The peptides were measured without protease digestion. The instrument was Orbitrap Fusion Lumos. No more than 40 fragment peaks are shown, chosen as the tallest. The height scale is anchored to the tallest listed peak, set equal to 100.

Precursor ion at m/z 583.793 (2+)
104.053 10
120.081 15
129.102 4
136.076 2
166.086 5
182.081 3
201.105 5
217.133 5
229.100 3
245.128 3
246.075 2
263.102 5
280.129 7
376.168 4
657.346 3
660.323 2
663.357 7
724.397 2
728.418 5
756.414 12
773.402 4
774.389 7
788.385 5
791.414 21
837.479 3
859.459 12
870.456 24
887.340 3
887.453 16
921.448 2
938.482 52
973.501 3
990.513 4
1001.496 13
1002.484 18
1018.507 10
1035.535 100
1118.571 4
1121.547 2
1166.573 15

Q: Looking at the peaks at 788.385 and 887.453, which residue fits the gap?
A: A residue mass of 99.068, that of valine (V), matches the observed gap of 99.068.

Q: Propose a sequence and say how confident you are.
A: MPFQRAGVNF [confident]

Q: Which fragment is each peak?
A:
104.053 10 M immonium
120.081 15 F immonium
129.102 4 ?
136.076 2 ?
166.086 5 y1
182.081 3 ?
201.105 5 a2
217.133 5 internal-PF-CO
229.100 3 b2
245.128 3 internal-PF
246.075 2 ?
263.102 5 y2-NH3
280.129 7 y2
376.168 4 b3
657.346 3 internal-PFQRAG
660.323 2 b5
663.357 7 y6
724.397 2 ?
728.418 5 ?
756.414 12 ?
773.402 4 ?
774.389 7 y7-NH3
788.385 5 b7
791.414 21 y7
837.479 3 ?
859.459 12 a8
870.456 24 ?
887.340 3 ?
887.453 16 b8
921.448 2 y8-NH3
938.482 52 y8
973.501 3 a9
990.513 4 ?
1001.496 13 b9
1002.484 18 ?
1018.507 10 y9-NH3
1035.535 100 y9
1118.571 4 ?
1121.547 2 ?
1166.573 15 prec

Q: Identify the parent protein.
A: SWI/SNF-related matrix-associated actin-dependent regulator of chromatin subfamily A-like protein 1 (SMARCAL1, Q9NZC9, Homo sapiens), residues 437 to 446.

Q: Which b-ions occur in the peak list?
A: b2, b3, b5, b7, b8 and b9.